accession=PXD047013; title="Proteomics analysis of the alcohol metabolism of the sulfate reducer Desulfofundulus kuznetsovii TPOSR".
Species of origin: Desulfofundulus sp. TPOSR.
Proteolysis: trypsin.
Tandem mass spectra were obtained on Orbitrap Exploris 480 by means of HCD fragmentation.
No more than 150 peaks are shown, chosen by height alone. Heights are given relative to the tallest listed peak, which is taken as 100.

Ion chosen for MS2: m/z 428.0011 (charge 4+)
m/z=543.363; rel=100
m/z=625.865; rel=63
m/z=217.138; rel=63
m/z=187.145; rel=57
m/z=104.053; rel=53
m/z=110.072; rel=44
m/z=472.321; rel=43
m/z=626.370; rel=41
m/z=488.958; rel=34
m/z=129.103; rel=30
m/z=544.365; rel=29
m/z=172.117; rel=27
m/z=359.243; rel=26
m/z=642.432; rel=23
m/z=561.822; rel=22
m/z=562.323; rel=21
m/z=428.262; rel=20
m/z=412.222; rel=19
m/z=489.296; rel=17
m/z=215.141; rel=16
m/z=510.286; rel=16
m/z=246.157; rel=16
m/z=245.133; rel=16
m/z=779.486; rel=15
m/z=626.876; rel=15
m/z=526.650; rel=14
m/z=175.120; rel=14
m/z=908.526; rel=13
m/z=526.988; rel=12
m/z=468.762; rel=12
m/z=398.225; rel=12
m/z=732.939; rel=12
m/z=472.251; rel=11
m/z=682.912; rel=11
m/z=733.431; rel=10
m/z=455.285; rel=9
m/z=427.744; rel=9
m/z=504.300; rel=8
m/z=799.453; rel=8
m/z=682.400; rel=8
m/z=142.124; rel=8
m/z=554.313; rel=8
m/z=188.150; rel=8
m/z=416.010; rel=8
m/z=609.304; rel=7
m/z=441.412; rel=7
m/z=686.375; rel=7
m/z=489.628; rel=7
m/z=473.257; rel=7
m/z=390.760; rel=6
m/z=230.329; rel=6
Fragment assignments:
* 104.053 = immonium M
* 110.072 = immonium H
* 175.120 = y1+
* 187.145 = int(IT-CO)
* 188.150 = int(IT-CO) iso1
* 215.141 = int(IT)
* 217.138 = a2+
* 245.133 = b2+
* 246.157 = y2+
* 359.243 = y3+
* 472.321 = y4+
* 488.958 = y13+++
* 489.296 = y13+++ iso1
* 489.628 = y13+++ iso2
* 504.300 = y9++
* 526.650 = y14+++
* 526.988 = y14+++ iso1
* 543.363 = y5+
* 544.365 = y5+ iso1
* 561.822 = y10++
* 562.323 = y10++ iso1
* 625.865 = y11++
* 626.370 = y11++ iso1
* 626.876 = y11++ iso2
* 642.432 = y6+
* 682.400 = y12++
* 732.939 = y13++
* 779.486 = y7+
* 908.526 = y8+
Putative IDs:
1) MITIKDVEHVALLAR, 0.99
Modifications: none | Molecular formula: C76H133N21O21S | Calculated monoisotopic mass: 1707.9706 Da | Precursor error: +2.8 ppm | Share of listed intensity explained: 76% | Cleavages seen: 14 of 14 | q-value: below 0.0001 | Precursor neutral mass: 1707.975 Da